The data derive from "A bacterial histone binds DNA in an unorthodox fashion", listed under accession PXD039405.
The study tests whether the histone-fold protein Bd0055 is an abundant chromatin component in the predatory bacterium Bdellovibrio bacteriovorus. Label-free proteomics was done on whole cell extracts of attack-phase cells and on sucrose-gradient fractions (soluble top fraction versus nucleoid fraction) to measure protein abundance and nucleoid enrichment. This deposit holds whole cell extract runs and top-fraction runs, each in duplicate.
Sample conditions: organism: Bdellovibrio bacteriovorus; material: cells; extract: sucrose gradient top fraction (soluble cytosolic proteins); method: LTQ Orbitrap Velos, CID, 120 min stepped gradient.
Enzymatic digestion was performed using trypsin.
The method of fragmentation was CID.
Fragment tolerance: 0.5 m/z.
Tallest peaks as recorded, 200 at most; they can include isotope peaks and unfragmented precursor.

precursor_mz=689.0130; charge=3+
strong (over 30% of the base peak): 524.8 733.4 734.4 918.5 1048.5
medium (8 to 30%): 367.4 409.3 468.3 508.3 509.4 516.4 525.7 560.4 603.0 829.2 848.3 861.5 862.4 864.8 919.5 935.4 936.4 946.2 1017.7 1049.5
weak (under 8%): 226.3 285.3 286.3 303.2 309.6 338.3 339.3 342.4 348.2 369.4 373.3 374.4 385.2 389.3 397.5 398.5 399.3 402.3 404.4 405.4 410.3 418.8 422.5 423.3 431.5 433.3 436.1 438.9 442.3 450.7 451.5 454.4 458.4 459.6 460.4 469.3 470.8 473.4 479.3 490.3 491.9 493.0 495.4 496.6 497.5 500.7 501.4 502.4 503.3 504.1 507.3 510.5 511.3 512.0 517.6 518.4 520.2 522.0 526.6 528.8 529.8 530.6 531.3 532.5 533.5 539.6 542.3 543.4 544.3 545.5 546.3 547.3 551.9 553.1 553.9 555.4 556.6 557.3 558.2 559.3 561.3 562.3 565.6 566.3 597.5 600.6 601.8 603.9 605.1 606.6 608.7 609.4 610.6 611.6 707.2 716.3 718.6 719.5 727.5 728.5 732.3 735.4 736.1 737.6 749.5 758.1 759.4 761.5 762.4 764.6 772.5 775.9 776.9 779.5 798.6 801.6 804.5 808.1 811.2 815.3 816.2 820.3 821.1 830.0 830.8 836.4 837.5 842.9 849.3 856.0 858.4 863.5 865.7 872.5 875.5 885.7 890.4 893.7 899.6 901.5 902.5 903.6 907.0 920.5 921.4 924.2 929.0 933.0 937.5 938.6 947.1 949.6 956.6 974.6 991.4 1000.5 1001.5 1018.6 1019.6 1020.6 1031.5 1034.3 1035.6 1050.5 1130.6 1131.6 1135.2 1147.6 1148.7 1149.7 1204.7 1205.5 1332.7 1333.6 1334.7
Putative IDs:
1) REFNC(+57.02)EVIVGQPQVAYR [secure]
Modifications: carbamidomethylation on C5; Chemical formula: C90H141N27O27S; Theoretical neutral mass: 2064.0211 Da; Explained intensity: 58%; Cleavages seen: 11 of 16; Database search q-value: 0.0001; Source protein: Elongation factor G 2 (fusA2, Q6MP77); Precursor neutral mass: 2064.017 Da
Peak annotations: y6 = 733.4; y8 = 918.5; b8^2 = 524.8; b8 = 1048.5; y6 isotope = 734.4; b10^2 = 603.0; y8 isotope = 919.5; b7^2 = 468.3; b7 = 935.4; y9^2 = 509.4; b8 isotope = 1049.5; y7 = 861.5; b15^2 = 864.8; b7 isotope = 936.4; b14^2 = 829.2; b16^2 or y16-H2O^2 = 946.2; y9 = 1017.7; y6^2 = 367.4; y3 = 409.3; y4 = 508.3; y7 isotope = 862.4; b6 = 836.4; y9 isotope = 1018.6; b9 = 1147.6; b11 = 1332.7; y2 = 338.3; y10 = 1130.6; b4 = 547.3; b3 = 433.3; b9 isotope = 1148.7; y10 isotope = 1131.6; b6 isotope = 837.5